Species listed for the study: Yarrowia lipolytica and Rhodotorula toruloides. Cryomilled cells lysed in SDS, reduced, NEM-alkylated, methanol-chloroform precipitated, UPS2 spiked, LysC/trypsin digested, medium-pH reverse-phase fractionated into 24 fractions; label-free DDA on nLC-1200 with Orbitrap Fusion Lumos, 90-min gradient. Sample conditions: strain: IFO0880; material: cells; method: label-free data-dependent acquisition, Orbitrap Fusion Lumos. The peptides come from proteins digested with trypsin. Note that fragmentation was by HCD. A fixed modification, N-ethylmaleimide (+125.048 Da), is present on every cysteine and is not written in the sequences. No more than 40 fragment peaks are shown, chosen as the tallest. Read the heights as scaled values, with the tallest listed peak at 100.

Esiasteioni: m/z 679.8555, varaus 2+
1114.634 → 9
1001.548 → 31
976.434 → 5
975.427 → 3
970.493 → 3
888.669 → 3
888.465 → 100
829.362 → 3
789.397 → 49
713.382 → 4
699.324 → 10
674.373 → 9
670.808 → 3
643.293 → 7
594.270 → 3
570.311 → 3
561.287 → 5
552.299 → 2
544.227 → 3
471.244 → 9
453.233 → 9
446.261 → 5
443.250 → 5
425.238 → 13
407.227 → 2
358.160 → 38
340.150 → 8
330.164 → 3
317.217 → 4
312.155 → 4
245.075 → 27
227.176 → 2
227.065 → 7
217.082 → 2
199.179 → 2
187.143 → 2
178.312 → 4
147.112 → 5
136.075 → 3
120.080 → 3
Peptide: EDLIVDLDEAVK
Posterior probability: 99%
Lower-ranked matches: none found
PTMs: none; Elemental formula: C59H99N13O23; Mass error: -0.9 ppm; Explained intensity: 81%; Backbone bonds with an ion: 9 of 11; Precursor neutral mass: 1357.696 Da; Residues the ladder does not order: E1-D2, A10-V11
Interpreted peaks:
888.465 y8
789.397 y7
358.160 b3
1001.548 y9
245.075 b2
1114.634 y10
674.373 y6
453.233 b4-H2O
471.244 b4
340.150 b3-H2O
227.065 b2-H2O
561.287 y5
446.261 y4
147.112 y1
443.250 a4
317.217 y3
570.311 b5
330.164 a3
199.179 int(LI-CO)
217.082 a2
552.299 b5-H2O
227.176 int(LI)